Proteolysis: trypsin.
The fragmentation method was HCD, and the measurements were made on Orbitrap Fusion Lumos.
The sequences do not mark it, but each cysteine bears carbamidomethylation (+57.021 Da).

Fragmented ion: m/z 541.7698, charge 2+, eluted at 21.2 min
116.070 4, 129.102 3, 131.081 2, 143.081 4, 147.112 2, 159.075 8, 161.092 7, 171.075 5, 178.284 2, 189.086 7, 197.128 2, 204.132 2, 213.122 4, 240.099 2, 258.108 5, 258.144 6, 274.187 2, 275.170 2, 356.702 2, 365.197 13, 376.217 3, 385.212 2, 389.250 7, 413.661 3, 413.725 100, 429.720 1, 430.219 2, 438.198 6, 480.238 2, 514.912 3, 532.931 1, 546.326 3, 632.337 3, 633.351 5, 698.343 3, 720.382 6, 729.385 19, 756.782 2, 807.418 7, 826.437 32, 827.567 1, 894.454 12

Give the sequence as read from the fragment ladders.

The precursor at m/z 541.7698 with charge 2+ has a neutral mass of 1081.525 Da.

We read the y series from the C-terminus, starting from water plus a proton (19.018):
y1 147.112: +128.094 = K
y2 204.132: +57.020 = G
y3 275.170: +71.038 = A
y4 376.217: +101.047 = T
y6 546.326: +170.109 = a gap (could be A + V, or G + L/I, in either order)
y7 633.351: +87.025 = S
y8 720.382: +87.031 = S
y9 807.418: +87.036 = S
y10 894.454: +87.036 = S
MH+ exceeds the last y ion by 188.08, corresponding to a gap (could be G + M, or S + T, in either order)

That gives <188.08>SSSS<170.109>TAGK; these steps do not settle the rest.

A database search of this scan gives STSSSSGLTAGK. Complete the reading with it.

- ST: calculated 188.080, observed 188.08
- GL: calculated 170.106, observed 170.109
The whole peptide comes to 1081.525 Da, against 1081.525 measured.

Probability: 0.99
Peaks accounted for: y1-18 at 129.102, y1 at 147.112, a2 at 161.092, b2-18 at 171.075, b2 at 189.086, y2 at 204.132, b3-18 at 258.108, y3-17 at 258.144, y3 at 275.170, y4 at 376.217, y6 at 546.326, y7 at 633.351, y8 at 720.382, y9 at 807.418, y10 at 894.454